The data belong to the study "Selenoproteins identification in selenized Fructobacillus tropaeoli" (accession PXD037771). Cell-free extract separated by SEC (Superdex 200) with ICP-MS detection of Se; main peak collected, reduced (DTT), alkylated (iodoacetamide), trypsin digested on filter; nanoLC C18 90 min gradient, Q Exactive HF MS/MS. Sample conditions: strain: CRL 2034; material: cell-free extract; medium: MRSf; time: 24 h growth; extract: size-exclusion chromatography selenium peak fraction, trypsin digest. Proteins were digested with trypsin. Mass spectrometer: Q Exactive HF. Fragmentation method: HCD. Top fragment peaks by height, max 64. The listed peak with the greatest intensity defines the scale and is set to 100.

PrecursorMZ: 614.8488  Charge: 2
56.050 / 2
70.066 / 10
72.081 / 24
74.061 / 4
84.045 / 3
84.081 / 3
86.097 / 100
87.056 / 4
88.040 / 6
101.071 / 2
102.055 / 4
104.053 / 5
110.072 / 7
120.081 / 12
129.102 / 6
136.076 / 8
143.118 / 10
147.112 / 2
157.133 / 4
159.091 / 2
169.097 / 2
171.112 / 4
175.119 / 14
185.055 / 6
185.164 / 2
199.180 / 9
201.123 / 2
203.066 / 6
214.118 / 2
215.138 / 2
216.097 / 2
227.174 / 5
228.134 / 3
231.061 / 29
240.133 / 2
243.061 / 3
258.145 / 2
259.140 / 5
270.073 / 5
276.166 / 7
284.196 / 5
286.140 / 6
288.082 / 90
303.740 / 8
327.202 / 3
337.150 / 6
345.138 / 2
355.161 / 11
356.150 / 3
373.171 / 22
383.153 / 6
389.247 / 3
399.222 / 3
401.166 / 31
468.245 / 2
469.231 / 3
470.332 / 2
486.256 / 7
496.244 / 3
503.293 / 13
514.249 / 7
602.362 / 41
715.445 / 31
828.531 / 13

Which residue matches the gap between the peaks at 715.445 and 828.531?
The gap amounts to 113.086; the matching residue is leucine or isoleucine (L/I) at residue mass 113.084.

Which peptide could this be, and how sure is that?
1) DDGLLIVNLTR: 99%

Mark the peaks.
72.08,imm. V
74.06,imm. T
86.10,imm. L/I
87.06,imm. N
88.04,a1
143.12,internal-GL-CO
171.11,internal-GL
175.12,y1
199.18,internal-LL-CO
203.07,a2
214.12,internal-VN
215.14,internal-LT
227.17,internal-LL
228.13,internal-NL
231.06,b2
259.14,y2-NH3
270.07,b3-H2O
276.17,y2
284.20,internal-GLL
286.14,internal-DGL
288.08,b3
327.20,internal-IVN
373.17,a4
383.15,b4-H2O
389.25,y3
399.22,internal-DGLL
401.17,b4
486.26,a5
496.24,b5-H2O
503.29,y4
514.25,b5
602.36,y5
715.45,y6
828.53,y7

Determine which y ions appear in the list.
y1, y2, y3, y4, y5, y6 and y7.

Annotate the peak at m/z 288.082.
The signal at m/z 288.082 is annotated b3: the first 3 residues (DDG), charge 1+.

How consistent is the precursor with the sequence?
The calculated m/z comes out at 614.8484, for an error of +0.6 ppm.